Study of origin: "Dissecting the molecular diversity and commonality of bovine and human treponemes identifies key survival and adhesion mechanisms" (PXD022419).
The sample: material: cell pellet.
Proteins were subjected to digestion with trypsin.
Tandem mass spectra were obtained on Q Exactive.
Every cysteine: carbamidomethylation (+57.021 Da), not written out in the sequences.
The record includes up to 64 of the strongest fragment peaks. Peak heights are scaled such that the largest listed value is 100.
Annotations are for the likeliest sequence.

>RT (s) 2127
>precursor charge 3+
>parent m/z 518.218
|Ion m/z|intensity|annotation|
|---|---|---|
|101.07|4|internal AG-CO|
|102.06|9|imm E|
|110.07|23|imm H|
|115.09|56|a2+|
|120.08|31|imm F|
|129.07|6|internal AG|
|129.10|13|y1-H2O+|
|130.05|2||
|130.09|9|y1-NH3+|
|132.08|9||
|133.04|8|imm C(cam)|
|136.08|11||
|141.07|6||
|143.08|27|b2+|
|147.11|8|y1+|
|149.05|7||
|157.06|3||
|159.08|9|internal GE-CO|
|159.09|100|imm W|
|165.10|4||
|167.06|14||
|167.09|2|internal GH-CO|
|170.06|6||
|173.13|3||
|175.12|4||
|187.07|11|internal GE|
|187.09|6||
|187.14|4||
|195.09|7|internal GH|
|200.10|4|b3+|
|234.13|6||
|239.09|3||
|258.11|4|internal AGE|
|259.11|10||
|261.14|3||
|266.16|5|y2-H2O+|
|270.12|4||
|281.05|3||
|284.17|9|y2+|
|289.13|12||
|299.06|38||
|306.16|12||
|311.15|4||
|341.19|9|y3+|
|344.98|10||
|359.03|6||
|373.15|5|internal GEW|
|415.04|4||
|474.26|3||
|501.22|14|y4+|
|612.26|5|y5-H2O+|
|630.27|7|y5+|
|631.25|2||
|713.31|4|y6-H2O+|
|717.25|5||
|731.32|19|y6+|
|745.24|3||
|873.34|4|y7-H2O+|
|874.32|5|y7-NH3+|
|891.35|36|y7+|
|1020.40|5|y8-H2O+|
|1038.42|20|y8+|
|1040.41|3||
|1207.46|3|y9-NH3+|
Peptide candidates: {"AAGEWFCTECGHK": "near certain"}
Elemental formula: C66H93N19O21S2 | Monoisotopic mass: 1551.6235 Da | Explained intensity: 70% | Cleavages seen: 10 of 12 | From protein: SPFH domain-containing protein (HMPREF9195_02068, A0AA87NQ55) | Protein positions: 356-368 | Precursor neutral mass: 1551.632 Da